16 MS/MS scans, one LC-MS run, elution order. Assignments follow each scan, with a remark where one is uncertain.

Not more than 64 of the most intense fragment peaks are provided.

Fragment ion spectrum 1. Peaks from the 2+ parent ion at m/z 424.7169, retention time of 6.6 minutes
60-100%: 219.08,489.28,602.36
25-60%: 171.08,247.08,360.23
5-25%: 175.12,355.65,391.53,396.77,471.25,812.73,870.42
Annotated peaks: 175.12 (y(1)+), 219.08 (a(2)+), 247.08 (b(2)+), 360.23 (y(3)+), 489.28 (y(4)+), 602.36 (y(5)+)
Best candidate: DMLEGKR
Est. probability: 0.99
Observed mass: 847.419 Da
Stretches of unproven order: D1-M2, G5-K6

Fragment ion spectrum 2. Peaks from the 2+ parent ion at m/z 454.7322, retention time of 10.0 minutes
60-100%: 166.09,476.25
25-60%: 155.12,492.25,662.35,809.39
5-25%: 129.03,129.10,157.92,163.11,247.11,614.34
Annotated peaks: 129.10 (y(1)-H2O+), 247.11 (b(2)+), 476.25 (y(4)+), 662.35 (y(6)+), 809.39 (y(7)+)
Best candidate: VM(+15.99)SVPTMK
Est. probability: 0.90
Observed mass: 907.450 Da
Stretches of unproven order: S3-V4, P5-K8

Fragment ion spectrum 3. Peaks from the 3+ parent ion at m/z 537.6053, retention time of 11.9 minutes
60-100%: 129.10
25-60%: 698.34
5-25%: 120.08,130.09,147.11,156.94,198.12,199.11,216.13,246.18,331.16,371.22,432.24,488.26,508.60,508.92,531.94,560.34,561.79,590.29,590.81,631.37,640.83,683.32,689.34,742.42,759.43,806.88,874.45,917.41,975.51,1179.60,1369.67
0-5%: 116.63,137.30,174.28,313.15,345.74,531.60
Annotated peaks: 120.08 (imm F), 129.10 (y(1)-H2O+), 130.09 (y(1)-NH3+), 147.11 (y(1)+), 198.12 (b(2)-H2O+), 199.11 (b(2)-NH3+), 216.13 (b(2)+), 246.18 (y(2)+), 313.15 (b(3)-H2O+), 331.16 (b(3)+), 371.22 (y(7)-H2O++), 432.24 (y(4)+), 488.26 (y(9)++), 508.60 (y(14)+++), 531.60 (p-H2O+++), 560.34 (y(5)+), 561.79 (y(10)++), 590.29 (b(11)++), 631.37 (y(6)+), 640.83 (y(12)++), 683.32 (b(13)++), 689.34 (y(13)-H2O++), 698.34 (y(13)++), 742.42 (y(7)-NH3+), 759.43 (y(7)+), 874.45 (y(8)+), 975.51 (y(9)+), 1179.60 (y(11)+)
Best candidate: SKDTGFTDQAKGEVK
Est. probability: 0.99
Observed mass: 1609.794 Da
Stretches of unproven order: G12-E13

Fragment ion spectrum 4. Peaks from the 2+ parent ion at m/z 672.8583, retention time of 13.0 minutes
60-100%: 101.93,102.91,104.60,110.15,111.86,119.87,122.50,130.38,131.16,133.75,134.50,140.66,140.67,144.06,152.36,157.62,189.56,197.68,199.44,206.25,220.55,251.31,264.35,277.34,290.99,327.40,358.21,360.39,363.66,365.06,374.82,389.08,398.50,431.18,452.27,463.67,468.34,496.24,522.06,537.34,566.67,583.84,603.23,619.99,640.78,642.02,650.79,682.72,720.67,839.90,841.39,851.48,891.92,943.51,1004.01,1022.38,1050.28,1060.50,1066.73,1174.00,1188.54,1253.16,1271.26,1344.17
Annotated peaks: nothing assigned
Best candidate: unknown
Observed mass: 1343.702 Da

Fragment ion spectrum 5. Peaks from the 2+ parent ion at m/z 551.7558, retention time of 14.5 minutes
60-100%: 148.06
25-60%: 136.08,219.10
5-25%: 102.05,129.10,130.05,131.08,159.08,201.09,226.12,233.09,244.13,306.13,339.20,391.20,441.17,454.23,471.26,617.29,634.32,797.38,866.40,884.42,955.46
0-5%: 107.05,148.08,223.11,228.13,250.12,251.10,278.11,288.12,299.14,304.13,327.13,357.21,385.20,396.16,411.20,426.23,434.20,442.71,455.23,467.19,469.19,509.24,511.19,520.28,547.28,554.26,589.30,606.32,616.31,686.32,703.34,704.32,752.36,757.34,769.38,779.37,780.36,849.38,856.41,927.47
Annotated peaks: 102.05 (imm E), 130.05 (y(1)-H2O+), 131.08 (int. SA-CO), 136.08 (imm Y), 148.06 (y(1)+), 159.08 (int. SA), 201.09 (y(2)-H2O+), 219.10 (y(2)+), 223.11 (int. YS-CO), 226.12 (b(2)-H2O+), 228.13 (int. LN), 233.09 (int. YS-H2O), 244.13 (b(2)+), 250.12 (int. NY-CO), 251.10 (int. YS), 278.11 (int. NY), 288.12 (y(3)-H2O+), 299.14 (int. YY-CO), 306.13 (y(3)+), 327.13 (int. YY), 339.20 (b(3)-H2O+), 357.21 (b(3)+), 391.20 (int. LNY), 434.20 (b(7)-NH3++), 441.17 (int. NYY), 442.71 (b(7)++), 454.23 (b(4)-NH3+), 469.19 (y(4)+), 471.26 (b(4)+), 554.26 (int. LNYY), 606.32 (a(5)+), 616.31 (b(5)-H2O+), 617.29 (b(5)-NH3+), 634.32 (b(5)+), 769.38 (a(6)+), 779.37 (b(6)-H2O+), 780.36 (b(6)-NH3+), 797.38 (b(6)+), 866.40 (b(7)-H2O+), 884.42 (b(7)+)
Best candidate: DKLNYYSAE
Est. probability: 0.99
Observed mass: 1101.497 Da
Stretches of unproven order: D1-K2

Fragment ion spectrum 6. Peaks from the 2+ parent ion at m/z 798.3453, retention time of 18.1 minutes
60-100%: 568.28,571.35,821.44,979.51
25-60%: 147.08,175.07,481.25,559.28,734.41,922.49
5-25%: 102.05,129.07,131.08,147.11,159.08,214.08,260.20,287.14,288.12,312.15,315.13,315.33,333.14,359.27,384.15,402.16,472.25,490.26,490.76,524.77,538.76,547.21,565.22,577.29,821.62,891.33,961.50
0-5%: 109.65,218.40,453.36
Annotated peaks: nothing assigned
Best candidate: unidentified
Observed mass: 1594.676 Da

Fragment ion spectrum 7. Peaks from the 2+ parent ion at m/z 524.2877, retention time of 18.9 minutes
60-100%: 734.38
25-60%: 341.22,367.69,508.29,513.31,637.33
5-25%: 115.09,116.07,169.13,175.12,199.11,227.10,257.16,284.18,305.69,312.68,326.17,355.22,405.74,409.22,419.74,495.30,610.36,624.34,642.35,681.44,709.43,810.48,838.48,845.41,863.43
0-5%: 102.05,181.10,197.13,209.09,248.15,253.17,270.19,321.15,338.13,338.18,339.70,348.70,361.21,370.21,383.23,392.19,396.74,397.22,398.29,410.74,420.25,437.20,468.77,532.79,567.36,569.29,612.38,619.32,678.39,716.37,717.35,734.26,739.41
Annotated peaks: nothing assigned
Best candidate: no confident match
Observed mass: 1046.561 Da
Several fragments fit a peptide of similar m/z: LRKDPVEPEVAYR, 3+, precursor 524.62. Ions: 175.12 (y(1)+), 270.19 (b(2)+), 338.18 (y(2)+), 398.29 (b(3)+), 409.22 (y(3)+), 508.29 (y(4)+), 513.31 (b(4)+), 637.33 (y(5)+), 709.43 (b(6)+), 734.38 (y(6)+), 838.48 (b(7)+), 863.43 (y(7)+)

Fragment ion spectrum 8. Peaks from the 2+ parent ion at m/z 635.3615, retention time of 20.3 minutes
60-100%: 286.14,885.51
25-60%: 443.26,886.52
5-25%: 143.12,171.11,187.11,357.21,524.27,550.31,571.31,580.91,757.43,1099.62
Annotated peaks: 143.12 (a(2)+), 171.11 (b(2)+), 286.14 (b(3)+), 357.21 (int. KLD), 443.26 (y(7)++), 550.31 (y(9)++), 885.51 (y(7)+), 1099.62 (y(9)+)
Best candidate: GIDVPKLDREK
Est. probability: 0.90
Observed mass: 1268.708 Da
Stretches of unproven order: G1-I2, P5-K11

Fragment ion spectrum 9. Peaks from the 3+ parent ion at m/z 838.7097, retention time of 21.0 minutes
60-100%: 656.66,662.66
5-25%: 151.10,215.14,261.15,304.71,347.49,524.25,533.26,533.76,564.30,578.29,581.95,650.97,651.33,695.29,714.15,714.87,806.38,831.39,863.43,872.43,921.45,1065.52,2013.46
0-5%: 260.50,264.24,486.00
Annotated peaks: nothing assigned
Best candidate: none found
Observed mass: 2513.107 Da

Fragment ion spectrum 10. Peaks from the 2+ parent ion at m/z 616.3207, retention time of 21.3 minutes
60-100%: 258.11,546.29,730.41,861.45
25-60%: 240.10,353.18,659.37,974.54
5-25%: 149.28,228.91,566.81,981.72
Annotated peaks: 240.10 (b(2)-H2O+), 258.11 (b(2)+), 353.18 (b(3)-H2O+), 546.29 (y(5)+), 659.37 (y(6)+), 730.41 (y(7)+), 861.45 (y(8)+), 974.54 (y(9)+)
Best candidate: EQIMAIGENVK
Est. probability: 0.99
Observed mass: 1230.627 Da
Stretches of unproven order: E1-Q2, G7-K11

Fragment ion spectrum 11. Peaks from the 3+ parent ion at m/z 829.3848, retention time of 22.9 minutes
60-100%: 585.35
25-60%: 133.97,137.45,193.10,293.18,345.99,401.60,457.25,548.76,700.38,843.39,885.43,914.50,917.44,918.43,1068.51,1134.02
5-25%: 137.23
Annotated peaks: 193.10 (a(2)+), 293.18 (y(5)++), 585.35 (y(5)+), 700.38 (y(6)+), 843.39 (b(8)-H2O+), 885.43 (y(16)-CH4SO++), 914.50 (y(8)+), 917.44 (y(16)++)
Best candidate: GYMTTVHAYTGDQM(+15.99)TLDGPQRK
Est. probability: 0.55
Alternative assignments: GYM(+15.99)TTVHAYTGDQMTLDGPQRK (prob. 0.05); anything else (prob. 0.40)
Observed mass: 2485.133 Da

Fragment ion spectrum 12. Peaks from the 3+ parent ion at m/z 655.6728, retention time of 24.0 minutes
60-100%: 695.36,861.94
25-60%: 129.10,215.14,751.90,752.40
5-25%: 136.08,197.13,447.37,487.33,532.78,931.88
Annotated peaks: 136.08 (imm Y), 215.14 (a(2)+), 487.33 (y(4)+), 695.36 (y(13)++), 751.90 (y(14)++), 752.40 (y(14)++ 13C), 861.94 (y(16)++)
Best candidate: ELGYLGSVSGRDEDKIAR
Est. probability: 0.60
Alternative assignments: anything else (prob. 0.40)
Observed mass: 1963.997 Da

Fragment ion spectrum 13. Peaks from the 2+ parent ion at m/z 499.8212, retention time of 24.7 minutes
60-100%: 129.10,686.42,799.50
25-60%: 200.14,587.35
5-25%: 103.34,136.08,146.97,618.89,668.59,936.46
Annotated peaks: 200.14 (b(2)+), 587.35 (y(5)+), 686.42 (y(6)+), 799.50 (y(7)+)
Best candidate: AKLVADLIR
Est. probability: 0.90
Observed mass: 997.628 Da
Stretches of unproven order: A1-K2, A5-R9

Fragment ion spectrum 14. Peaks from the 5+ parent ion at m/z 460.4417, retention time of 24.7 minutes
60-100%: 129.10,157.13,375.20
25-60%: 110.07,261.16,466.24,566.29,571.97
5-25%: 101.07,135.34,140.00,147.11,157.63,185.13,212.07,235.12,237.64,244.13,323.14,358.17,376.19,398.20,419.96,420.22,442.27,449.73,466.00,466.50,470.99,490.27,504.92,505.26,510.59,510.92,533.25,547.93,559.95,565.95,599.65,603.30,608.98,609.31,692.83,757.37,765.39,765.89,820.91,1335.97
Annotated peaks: 101.07 (imm Q), 110.07 (imm H), 129.10 (y(1)-H2O+), 147.11 (y(1)+), 157.13 (a(2)+), 185.13 (b(2)+), 237.64 (y(4)++), 244.13 (y(2)-NH3+), 261.16 (y(2)+), 358.17 (y(3)-NH3+), 375.20 (y(3)+), 566.29 (b(16)+++), 608.98 (b(17)+++), 609.31 (b(17)+++ 13C)
Best candidate: AIKELDEAHILPHGGDQVNNK
Est. probability: 0.90
Observed mass: 2297.172 Da
Stretches of unproven order: A1-I2, K3-D16

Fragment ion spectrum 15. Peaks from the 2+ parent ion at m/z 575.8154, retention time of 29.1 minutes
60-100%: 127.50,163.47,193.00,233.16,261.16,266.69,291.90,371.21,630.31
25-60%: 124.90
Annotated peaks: 233.16 (a(2)+), 261.16 (b(2)+), 630.31 (y(6)+)
Best candidate: FLFIPANSNK
Est. probability: 0.60
Alternative assignments: anything else (prob. 0.40)
Observed mass: 1149.616 Da

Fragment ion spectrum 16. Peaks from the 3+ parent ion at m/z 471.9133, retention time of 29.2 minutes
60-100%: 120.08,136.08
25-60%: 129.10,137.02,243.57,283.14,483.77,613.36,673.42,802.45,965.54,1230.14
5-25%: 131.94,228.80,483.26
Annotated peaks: 120.08 (imm F), 129.10 (y(1)-H2O+), 136.08 (imm Y), 483.26 (y(8)++), 483.77 (y(8)++ 13C), 673.42 (y(6)+), 802.45 (y(7)+), 965.54 (y(8)+)
Best candidate: ETAFYEDILGKK
Est. probability: 0.90
Observed mass: 1412.718 Da
Stretches of unproven order: E1-F4, D7-K12

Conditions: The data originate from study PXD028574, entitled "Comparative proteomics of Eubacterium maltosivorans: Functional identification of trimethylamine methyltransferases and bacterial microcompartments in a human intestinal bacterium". Organism: Eubacterium maltosivorans. Proteolysis was carried out with trypsin. Measured on Orbitrap Exploris 480 (HCD).